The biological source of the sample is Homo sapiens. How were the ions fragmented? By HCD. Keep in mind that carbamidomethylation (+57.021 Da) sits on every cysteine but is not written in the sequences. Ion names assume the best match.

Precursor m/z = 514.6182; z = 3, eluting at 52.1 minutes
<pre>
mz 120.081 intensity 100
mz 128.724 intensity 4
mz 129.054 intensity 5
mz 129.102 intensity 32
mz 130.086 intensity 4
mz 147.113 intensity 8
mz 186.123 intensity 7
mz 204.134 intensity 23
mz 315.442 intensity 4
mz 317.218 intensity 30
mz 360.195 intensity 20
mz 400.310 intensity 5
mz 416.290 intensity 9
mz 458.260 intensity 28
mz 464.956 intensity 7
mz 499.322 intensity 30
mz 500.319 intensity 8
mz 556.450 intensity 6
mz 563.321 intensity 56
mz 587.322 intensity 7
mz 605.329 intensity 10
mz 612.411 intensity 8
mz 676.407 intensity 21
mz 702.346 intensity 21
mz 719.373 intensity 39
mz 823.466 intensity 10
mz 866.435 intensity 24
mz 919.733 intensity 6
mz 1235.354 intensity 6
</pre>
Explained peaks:
147.113  y1 +K
204.134  y2 +G
317.218  y3 +L
416.290  y4 +V
563.321  y5 +M(+15.99)
676.407  y6 +L
823.466  y7 +F
458.260  b4
605.329  b5 +F
719.373  b6 +N
360.195  b6 2+
866.435  b7 +F
129.102  y1-H2O
130.086  y1-NH3
186.123  y2-H2O
499.322  y5-CH4SO
612.411  y6-CH4SO
587.322  b5-H2O
702.346  b6-NH3
120.081  Imm-F
Peptide call: KLTDFNFLM(+15.99)VLGK
Confidence in the match: 99%
Other candidates: nothing close
Modifications: oxidation on M9
Calculated mass: 1540.8323 Da
Order taken from the database: K1-D4